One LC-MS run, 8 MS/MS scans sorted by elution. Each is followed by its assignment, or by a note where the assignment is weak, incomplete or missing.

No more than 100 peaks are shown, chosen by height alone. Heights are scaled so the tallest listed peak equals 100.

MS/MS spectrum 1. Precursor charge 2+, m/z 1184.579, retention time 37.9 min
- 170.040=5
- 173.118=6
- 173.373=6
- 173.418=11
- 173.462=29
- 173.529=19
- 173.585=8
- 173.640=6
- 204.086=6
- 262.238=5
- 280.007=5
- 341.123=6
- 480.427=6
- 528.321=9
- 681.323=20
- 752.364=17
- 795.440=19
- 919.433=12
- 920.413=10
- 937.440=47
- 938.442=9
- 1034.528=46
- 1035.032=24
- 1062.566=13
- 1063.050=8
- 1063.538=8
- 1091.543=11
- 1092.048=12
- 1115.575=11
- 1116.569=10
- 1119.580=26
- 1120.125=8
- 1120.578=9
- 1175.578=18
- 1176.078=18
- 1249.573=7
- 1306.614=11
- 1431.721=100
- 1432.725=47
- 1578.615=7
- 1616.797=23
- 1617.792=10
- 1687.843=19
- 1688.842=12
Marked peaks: y5 528.321 | y8 795.440 | y11 1062.566 | y12 1119.580 | y16 1431.721 | y18 1616.797 | y19 1687.843 | y23(2+) 1034.528 | y24(2+) 1063.050 | y25(2+) 1091.543 | b8 681.323 | b9 752.364 | b11 937.440 | b15 1249.573 | b16 1306.614 | b11-18 919.433 | b11-17 920.413 | parent-18(2+) 1175.578 | b11+i 938.442 | y23(2+)+i 1035.032 | y25(2+)+i 1092.048 | y12+i 1120.578 | parent-18(2+)+i 1176.078 | y16+i 1432.725 | y18+i 1617.792 | y19+i 1688.842
Candidate: GEGGPP(+15.99)GIAGQPGGTGPP(+15.99)GPP(+15.99)GPQGVK
Probability correct: 30%
Alternatives: none close
Measured neutral mass: 2367.143 Da

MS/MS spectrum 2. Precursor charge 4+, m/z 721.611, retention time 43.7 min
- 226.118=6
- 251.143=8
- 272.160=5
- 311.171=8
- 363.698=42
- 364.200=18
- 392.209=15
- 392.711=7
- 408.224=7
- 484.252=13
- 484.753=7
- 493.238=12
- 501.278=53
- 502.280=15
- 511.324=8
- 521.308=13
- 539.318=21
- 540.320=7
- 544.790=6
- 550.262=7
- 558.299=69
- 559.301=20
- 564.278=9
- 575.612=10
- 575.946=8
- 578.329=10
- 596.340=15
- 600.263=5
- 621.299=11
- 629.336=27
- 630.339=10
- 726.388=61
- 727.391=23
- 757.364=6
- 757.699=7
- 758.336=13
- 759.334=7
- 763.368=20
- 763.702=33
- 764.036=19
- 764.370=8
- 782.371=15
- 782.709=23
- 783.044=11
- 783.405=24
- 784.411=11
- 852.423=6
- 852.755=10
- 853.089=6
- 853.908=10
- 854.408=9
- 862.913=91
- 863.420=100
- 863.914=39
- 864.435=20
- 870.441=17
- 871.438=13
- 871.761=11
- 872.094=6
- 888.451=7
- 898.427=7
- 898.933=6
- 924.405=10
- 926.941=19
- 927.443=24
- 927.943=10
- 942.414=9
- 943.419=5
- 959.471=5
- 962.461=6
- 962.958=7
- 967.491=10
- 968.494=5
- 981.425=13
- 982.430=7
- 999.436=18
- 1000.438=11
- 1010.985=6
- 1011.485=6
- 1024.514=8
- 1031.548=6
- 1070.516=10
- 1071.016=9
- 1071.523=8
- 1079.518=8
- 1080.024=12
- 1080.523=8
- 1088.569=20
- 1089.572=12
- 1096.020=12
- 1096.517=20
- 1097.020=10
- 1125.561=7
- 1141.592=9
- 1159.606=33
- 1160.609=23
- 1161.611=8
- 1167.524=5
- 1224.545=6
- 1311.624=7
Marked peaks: y5 501.278 | y5(2+) 251.143 | y6 558.299 | y7 629.336 | y8 726.388 | y8(2+) 363.698 | y9 783.405 | y9(2+) 392.209 | y10 870.441 | y11 967.491 | y11(2+) 484.252 | y12 1024.514 | y13 1125.561 | y15 1311.624 | y19(2+) 862.913 | y19(3+) 575.612 | y20(2+) 898.427 | y21(2+) 926.941 | y22(2+) 962.461 | y23(2+) 1010.985 | y25(2+) 1096.020 | y26(3+) 763.368 | y27(3+) 782.371 | y29(3+) 852.423 | b3 272.160 | b6 539.318 | b7 596.340 | b12 1031.548 | b13 1088.569 | b14 1159.606 | b25(2+) 1079.518 | y19-18(2+) 853.908 | b4-18 311.171 | b5-18 408.224 | b6-18 521.308 | b7-18 578.329 | b14-18 1141.592 | b25-18(2+) 1070.516 | a6 511.324 | int(GPA) 226.118 | int(PP(+15.99)GPAG) 493.238 | int(P(+15.99)GDKGE) 600.263 | y8(2+)+i 364.200 | y9(2+)+i 392.711 | y11(2+)+i 484.753 | y5+i 502.280 | b6+i 540.320 | y6+i 559.301 | y19(3+)+i 575.946 | y7+i 630.339 | y8+i 727.391 | y26(3+)+i 763.702 | y26(3+)+2i 764.036 | y26(3+)+3i 764.370 | y27(3+)+i 782.709 | y27(3+)+2i 783.044 | y9+i 784.411 | y29(3+)+i 852.755 | y29(3+)+2i 853.089 | y19-18(2+)+i 854.408 | y19(2+)+i 863.420 | y19(2+)+2i 863.914 | y10+i 871.438 | y20(2+)+i 898.933 | y21(2+)+i 927.443 | y21(2+)+2i 927.943 | y22(2+)+i 962.958 | y11+i 968.494 | y23(2+)+i 1011.485 | b25-18(2+)+i 1071.016 | b25-18(2+)+2i 1071.523 | b25(2+)+i 1080.024 | b25(2+)+2i 1080.523 | b13+i 1089.572 | y25(2+)+i 1096.517 | y25(2+)+2i 1097.020 | b14+i 1160.609 | b14+2i 1161.611
Candidate: GLTGPIGPP(+15.99)GPAGAP(+15.99)GDKGETGPSGPAGPTGAR
Probability correct: 75%
Alternatives: none close
Measured neutral mass: 2882.415 Da

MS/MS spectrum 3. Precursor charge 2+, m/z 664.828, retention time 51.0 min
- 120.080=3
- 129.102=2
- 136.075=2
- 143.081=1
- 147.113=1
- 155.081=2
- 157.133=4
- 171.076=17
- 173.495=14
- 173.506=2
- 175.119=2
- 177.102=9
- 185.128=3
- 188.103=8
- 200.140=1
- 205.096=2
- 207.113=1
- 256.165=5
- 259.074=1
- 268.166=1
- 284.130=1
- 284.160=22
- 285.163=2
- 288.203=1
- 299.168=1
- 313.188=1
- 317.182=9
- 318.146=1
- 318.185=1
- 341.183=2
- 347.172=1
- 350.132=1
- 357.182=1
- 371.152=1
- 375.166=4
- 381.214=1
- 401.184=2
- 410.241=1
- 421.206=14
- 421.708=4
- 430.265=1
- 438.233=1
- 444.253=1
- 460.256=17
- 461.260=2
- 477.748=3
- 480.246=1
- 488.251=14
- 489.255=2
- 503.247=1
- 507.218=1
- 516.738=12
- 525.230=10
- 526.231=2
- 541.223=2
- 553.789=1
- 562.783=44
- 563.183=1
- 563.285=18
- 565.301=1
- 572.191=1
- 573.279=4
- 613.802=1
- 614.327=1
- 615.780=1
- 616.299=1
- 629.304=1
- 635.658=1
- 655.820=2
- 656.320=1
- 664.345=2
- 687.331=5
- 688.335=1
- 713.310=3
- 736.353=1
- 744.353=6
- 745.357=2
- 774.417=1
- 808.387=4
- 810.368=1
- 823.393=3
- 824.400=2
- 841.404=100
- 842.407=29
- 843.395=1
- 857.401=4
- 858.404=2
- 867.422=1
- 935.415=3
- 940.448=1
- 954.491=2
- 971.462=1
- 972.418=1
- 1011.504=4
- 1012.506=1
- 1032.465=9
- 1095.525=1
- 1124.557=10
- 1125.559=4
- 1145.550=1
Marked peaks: y1 147.113 | y3 317.182 | y5 503.247 | y7 687.331 | y8 744.353 | y9 841.404 | y9(2+) 421.206 | y10 954.491 | y10(2+) 477.748 | y11 1011.504 | y12 1124.557 | y12(2+) 562.783 | b2 205.096 | b3 318.146 | b4 375.166 | b5 488.251 | y1-18 129.102 | y9-18 823.393 | a2 177.102 | a4 347.172 | a5 460.256 | parent-18(2+) 655.820 | int(P(+15.99)G-28) 143.081 | int(PG) 155.081 | int(P(+15.99)G) 171.076 | int(GLP) 268.166 | int(P(+15.99)GL) 284.160 | int(P(+15.99)GLP) 381.214 | int(P(+15.99)GLPG) 438.233 | int(PGPSGE) 525.230 | int(PSGEP(+15.99)G) 541.223 | imm(F) 120.080 | int(P(+15.99)GL)+i 285.163 | y3+i 318.185 | y9(2+)+i 421.708 | a5+i 461.260 | b5+i 489.255 | int(PGPSGE)+i 526.231 | y12(2+)+i 563.285 | parent-18(2+)+i 656.320 | y7+i 688.335 | y8+i 745.357 | y9-18+i 824.400 | y9+i 842.407 | y11+i 1012.506 | y12+i 1125.559
Candidate: GFP(+15.99)GLPGPSGEP(+15.99)GK
Probability correct: 75%
Alternatives: none close
Measured neutral mass: 1327.641 Da

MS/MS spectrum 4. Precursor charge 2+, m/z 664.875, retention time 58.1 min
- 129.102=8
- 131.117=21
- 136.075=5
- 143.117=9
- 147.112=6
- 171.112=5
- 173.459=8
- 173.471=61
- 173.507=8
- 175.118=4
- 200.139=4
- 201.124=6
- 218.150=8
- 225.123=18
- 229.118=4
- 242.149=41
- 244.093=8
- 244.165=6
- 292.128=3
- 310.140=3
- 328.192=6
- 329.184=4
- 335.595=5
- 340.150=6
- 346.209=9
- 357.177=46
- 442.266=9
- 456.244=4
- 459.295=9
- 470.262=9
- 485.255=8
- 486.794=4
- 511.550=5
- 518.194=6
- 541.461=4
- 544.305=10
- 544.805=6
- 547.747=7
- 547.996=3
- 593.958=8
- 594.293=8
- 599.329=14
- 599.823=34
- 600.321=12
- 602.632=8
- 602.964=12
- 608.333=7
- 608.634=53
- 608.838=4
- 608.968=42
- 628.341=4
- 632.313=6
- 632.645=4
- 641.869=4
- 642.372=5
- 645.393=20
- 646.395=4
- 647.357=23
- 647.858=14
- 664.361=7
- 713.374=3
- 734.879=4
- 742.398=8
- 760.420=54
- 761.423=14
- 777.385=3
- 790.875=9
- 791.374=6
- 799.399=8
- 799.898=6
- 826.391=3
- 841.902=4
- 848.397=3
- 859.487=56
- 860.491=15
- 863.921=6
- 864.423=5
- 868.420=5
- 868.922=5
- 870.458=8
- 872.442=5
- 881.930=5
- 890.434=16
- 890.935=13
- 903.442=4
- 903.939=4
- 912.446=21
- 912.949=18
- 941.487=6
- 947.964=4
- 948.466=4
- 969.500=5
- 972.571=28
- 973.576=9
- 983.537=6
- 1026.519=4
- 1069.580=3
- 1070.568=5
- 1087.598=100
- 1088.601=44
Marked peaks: y1 147.112 | y2 218.150 | y3 346.209 | y4 459.295 | y5 645.393 | y6 760.420 | y7 859.487 | y8 972.571 | y8(2+) 486.794 | y9 1087.598 | y9(2+) 544.305 | y10(2+) 608.333 | b2 242.149 | b3 357.177 | b4 470.262 | b7 870.458 | b8 983.537 | y1-18 129.102 | y2-18 200.139 | y2-17 201.124 | y4-17 442.266 | y9-18 1069.580 | y9-17 1070.568 | y10-18(2+) 599.329 | y10-17(2+) 599.823 | b2-17 225.123 | b3-17 340.150 | a3 329.184 | int(DL) 229.118 | int(QD) 244.093 | int(QDLV) 456.244 | y9(2+)+i 544.805 | y10-17(2+)+i 600.321 | y10(2+)+i 608.838 | y5+i 646.395 | y6+i 761.423 | y7+i 860.491 | y8+i 973.576 | y9+i 1088.601
Candidate: LQDLVDK(+58.01)LQAK
Probability correct: 75%
Alternatives: none close
Measured neutral mass: 1327.735 Da

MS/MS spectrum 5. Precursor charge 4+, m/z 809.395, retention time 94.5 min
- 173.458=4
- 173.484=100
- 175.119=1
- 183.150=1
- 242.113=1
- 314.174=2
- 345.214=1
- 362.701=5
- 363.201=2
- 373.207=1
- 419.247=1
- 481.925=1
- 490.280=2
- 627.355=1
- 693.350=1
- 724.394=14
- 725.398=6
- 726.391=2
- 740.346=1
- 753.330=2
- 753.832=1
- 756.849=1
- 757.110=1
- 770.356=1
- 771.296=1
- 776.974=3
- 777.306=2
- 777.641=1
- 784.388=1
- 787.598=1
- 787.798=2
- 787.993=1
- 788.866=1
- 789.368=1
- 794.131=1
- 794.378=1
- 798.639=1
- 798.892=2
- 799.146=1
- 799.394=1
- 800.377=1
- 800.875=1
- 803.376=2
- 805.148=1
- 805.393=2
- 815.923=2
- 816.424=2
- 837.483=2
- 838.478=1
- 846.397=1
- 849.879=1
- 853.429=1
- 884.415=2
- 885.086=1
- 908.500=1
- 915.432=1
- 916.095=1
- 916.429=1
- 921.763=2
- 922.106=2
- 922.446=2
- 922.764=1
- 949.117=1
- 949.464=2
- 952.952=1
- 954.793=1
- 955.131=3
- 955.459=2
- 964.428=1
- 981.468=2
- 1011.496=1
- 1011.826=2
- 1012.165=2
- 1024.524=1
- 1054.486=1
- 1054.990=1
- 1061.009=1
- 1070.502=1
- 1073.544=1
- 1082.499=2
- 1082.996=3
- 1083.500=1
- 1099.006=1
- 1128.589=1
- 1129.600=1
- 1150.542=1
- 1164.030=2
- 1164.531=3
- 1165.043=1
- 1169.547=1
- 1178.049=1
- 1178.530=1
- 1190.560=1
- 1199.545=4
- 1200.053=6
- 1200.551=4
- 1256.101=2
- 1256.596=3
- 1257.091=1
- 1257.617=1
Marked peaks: y1 175.119 | y3 419.247 | y4 490.280 | y5(2+) 314.174 | y6 724.394 | y6(2+) 362.701 | y7 837.483 | y8 908.500 | y10 1128.589 | y14(2+) 815.923 | y25(3+) 921.763 | y26(3+) 954.793 | y28(3+) 1011.496 | b4 373.207 | b15(2+) 753.330 | b21(2+) 1082.499 | b22(2+) 1164.030 | b23(2+) 1199.545 | b24(2+) 1256.101 | b3-18 242.113 | b23-18(2+) 1190.560 | a4 345.214 | parent-17(4+) 805.148 | y6(2+)+i 363.201 | y6+i 725.398 | b15(2+)+i 753.832 | parent-17(4+)+i 805.393 | y14(2+)+i 816.424 | y26(3+)+i 955.131 | y26(3+)+2i 955.459 | y28(3+)+i 1011.826 | y28(3+)+2i 1012.165 | b21(2+)+i 1082.996 | b21(2+)+2i 1083.500 | y10+i 1129.600 | b22(2+)+i 1164.531 | b23(2+)+i 1200.053 | b23(2+)+2i 1200.551 | b24(2+)+i 1256.596 | b24(2+)+2i 1257.091
Candidate: TTGIVLDSGDGVTHNVPIYEGYALPHAIMR and a calcium ion in place of two protons (+37.947 Da), position not fixed by the fragments
Probability correct: 40%
Alternatives: none close
Measured neutral mass: 3233.551 Da

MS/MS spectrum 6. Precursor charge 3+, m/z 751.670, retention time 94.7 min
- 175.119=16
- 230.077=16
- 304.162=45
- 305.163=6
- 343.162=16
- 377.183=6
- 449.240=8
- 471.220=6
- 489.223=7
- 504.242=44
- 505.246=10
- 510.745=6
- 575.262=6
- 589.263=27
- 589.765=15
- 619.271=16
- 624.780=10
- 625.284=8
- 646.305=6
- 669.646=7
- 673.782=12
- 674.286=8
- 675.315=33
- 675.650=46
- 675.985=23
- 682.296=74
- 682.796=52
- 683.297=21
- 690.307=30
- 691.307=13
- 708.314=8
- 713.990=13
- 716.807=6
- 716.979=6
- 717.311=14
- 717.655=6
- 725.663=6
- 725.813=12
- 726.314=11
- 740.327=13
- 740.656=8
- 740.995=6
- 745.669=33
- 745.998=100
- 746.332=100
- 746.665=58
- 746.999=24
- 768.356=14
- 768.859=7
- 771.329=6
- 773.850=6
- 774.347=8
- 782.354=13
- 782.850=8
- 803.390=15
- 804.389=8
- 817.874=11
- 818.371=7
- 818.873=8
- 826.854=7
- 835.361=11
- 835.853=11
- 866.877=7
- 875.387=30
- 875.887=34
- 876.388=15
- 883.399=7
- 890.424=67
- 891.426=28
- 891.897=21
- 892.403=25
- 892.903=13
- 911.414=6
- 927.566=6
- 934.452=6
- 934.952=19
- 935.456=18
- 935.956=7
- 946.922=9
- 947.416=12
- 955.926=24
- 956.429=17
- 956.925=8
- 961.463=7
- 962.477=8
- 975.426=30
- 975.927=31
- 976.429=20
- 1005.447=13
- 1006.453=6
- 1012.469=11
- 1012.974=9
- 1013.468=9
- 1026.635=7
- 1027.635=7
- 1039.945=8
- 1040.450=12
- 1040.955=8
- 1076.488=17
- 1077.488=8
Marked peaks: y1 175.119 | y2 304.162 | y4 504.242 | y5 619.271 | y6 690.307 | y7 803.390 | y8 890.424 | y9 1005.447 | y10 1076.488 | y14(2+) 771.329 | y15(2+) 835.361 | y16(2+) 891.897 | y17(2+) 955.926 | y18(2+) 1012.469 | y18(3+) 675.315 | b2 230.077 | b3 343.162 | b4 471.220 | y17-18(2+) 946.922 | y17-17(2+) 947.416 | parent-18(3+) 745.669 | parent-17(3+) 745.998 | y2+i 305.163 | y4+i 505.246 | y18(3+)+i 675.650 | y18(3+)+2i 675.985 | y6+i 691.307 | parent-17(3+)+i 746.332 | parent-17(3+)+2i 746.665 | parent-17(3+)+3i 746.999 | y7+i 804.389 | y8+i 891.426 | y16(2+)+i 892.403 | y16(2+)+2i 892.903 | y17(2+)+i 956.429 | y17(2+)+2i 956.925 | y9+i 1006.453 | y18(2+)+i 1012.974 | y18(2+)+2i 1013.468 | y10+i 1077.488
Candidate: NDLQLQVQAEADSLADAEER and a calcium ion in place of two protons (+37.947 Da), position not fixed by the fragments
Probability correct: 90%
Alternatives: none close
Measured neutral mass: 2251.988 Da

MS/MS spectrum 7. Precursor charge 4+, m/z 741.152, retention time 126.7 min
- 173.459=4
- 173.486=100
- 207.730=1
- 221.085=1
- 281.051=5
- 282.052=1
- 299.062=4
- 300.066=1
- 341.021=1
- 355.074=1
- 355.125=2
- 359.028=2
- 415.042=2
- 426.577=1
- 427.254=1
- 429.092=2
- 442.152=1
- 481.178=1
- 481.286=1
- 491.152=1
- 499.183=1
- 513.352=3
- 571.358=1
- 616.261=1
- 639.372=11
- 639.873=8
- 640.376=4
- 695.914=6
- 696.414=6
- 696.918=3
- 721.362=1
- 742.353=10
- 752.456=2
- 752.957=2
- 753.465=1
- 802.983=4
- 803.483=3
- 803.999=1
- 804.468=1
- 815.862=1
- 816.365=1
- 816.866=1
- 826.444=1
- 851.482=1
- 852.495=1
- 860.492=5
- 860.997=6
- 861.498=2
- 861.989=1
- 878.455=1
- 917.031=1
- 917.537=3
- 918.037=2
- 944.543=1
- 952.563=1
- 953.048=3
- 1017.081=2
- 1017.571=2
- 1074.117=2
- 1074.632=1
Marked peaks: y4 513.352 | y11(2+) 639.372 | y11(3+) 426.577 | y12(2+) 695.914 | y13(2+) 752.456 | y14(2+) 802.983 | y15(2+) 860.492 | y16(2+) 917.031 | y17(2+) 952.563 | y18(2+) 1017.081 | b7 616.261 | b9 816.365 | y15-18(2+) 851.482 | b4-18 355.125 | b5-18 442.152 | b6-18 499.183 | int(LLEA) 427.254 | y11(2+)+i 639.873 | y11(2+)+2i 640.376 | y12(2+)+i 696.414 | y12(2+)+2i 696.918 | y13(2+)+i 752.957 | y13(2+)+2i 753.465 | y14(2+)+i 803.483 | y15(2+)+i 860.997 | y15(2+)+2i 861.498
Candidate: EGN(+0.98)ASGVSLLEALDTILPPTRPTDKPLR
Probability correct: 40%
Alternatives: none close
Measured neutral mass: 2960.579 Da

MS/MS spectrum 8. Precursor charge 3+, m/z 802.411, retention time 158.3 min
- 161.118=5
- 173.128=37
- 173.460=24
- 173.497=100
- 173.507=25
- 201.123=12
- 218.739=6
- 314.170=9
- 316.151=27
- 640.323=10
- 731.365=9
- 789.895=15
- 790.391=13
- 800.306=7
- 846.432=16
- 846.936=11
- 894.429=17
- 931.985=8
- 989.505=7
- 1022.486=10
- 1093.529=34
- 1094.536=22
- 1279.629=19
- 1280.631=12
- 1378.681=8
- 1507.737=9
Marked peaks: y6 731.365 | y7 894.429 | y8 1022.486 | y9 1093.529 | y10 1279.629 | y10(2+) 640.323 | y11 1378.681 | y12 1507.737 | y13(2+) 789.895 | y14(2+) 846.432 | b2 201.123 | b3 316.151 | a2 173.128 | int(IAE) 314.170 | y13(2+)+i 790.391 | y14(2+)+i 846.936 | y9+i 1094.536 | y10+i 1280.631
Candidate: SLDLDGIIAEVK(+58.01)AQYEEIANR
Probability correct: 75%
Alternatives: none close
Measured neutral mass: 2404.211 Da

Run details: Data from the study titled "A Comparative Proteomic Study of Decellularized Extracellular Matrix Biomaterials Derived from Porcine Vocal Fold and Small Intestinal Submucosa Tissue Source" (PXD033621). Sample from Sus scrofa. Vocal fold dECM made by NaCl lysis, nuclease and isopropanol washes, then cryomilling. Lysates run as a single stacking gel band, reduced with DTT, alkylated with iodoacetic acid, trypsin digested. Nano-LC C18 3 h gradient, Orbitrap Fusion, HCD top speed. Experimental condition: material: vocal fold; treatment: decellularized. Digestion: trypsin. The measurements were made on Orbitrap Fusion.